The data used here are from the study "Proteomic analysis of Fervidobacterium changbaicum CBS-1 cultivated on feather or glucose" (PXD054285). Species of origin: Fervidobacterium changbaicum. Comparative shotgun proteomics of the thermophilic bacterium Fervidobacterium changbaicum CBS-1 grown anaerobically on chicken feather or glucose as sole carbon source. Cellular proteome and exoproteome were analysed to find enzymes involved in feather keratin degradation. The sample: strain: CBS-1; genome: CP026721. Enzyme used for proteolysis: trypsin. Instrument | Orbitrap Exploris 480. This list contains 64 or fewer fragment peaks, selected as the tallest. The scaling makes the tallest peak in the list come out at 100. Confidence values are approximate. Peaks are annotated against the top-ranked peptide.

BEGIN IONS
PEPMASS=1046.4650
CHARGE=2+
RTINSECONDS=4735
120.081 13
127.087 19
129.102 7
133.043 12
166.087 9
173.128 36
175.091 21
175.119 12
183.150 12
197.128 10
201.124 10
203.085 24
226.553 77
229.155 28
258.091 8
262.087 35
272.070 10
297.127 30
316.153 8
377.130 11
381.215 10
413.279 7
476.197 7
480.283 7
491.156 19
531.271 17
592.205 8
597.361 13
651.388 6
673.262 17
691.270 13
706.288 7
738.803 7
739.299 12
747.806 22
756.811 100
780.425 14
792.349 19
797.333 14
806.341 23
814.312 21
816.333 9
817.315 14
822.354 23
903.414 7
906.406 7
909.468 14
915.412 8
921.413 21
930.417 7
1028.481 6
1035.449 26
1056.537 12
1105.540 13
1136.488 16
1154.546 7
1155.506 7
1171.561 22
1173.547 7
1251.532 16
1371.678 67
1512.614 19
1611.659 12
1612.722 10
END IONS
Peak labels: [(166.087, "y1"), (297.127, "y2"), (262.087, "b2"), (491.156, "b4"), (592.205, "b5"), (691.270, "b6"), (906.406, "b8"), (1035.449, "b9"), (1136.488, "b10"), (1512.614, "b14"), (756.811, "b14++"), (806.341, "b15++"), (673.262, "b6-H2O"), (747.806, "b14-H2O++"), (797.333, "b15-H2O++"), (316.153, "DTV internal"), (377.130, "SSSD internal"), (120.081, "immonium F"), (133.043, "immonium C(cam)")]
Sequence: TC(cam)NDTVSKETSSSDVIAMF
Confidence: 0.99
Monoisotopic mass: 2090.9136 Da
Bonds covered: 11 of 18
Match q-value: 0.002
From protein: Peptide ABC transporter substrate-binding protein (CBS1_06675, A0ABX5QSF3)
Residues: 44-62
Organism: Fervidobacterium changbaicum
Order not shown by the fragments: T1-C2, N3-D4, S7-K8, S11-D14, I16-A17